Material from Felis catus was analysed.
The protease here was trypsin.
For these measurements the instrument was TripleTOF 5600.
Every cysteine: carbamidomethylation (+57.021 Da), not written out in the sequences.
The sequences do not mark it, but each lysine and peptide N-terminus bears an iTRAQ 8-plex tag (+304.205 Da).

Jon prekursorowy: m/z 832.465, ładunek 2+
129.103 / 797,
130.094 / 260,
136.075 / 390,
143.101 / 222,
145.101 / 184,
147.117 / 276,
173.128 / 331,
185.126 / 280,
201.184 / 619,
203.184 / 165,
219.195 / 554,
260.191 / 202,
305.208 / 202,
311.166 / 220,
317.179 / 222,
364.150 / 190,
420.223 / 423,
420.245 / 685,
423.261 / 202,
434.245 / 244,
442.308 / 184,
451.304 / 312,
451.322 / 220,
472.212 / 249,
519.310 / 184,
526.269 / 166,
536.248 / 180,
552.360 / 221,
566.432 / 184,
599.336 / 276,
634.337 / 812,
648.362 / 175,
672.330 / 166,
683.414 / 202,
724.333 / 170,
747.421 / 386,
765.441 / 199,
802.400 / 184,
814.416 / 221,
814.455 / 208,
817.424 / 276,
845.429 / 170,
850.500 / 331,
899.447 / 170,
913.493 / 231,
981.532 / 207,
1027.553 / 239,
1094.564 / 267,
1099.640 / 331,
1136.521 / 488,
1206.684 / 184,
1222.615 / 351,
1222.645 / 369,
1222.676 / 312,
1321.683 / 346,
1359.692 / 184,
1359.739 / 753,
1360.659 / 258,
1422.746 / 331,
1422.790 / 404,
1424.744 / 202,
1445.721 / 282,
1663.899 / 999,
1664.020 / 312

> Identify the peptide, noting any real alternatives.
  DVDIAYMTK (confidence 90%)

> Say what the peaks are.
Y immonium at 136.08, b1 at 420.25, y1 at 451.32, b2 at 519.31, y2 at 552.36, b3 at 634.34, y3 at 683.41, b4 at 747.42, b6 at 981.53, b7-H2O at 1094.56

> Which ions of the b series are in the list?
b1, b2, b3, b4 and b6.

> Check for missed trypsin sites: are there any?
It has none.

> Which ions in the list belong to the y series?
y1, y2 and y3.

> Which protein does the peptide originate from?
Keratin 4 (KRT4, A0ABI8ALY4), residues 306 to 314.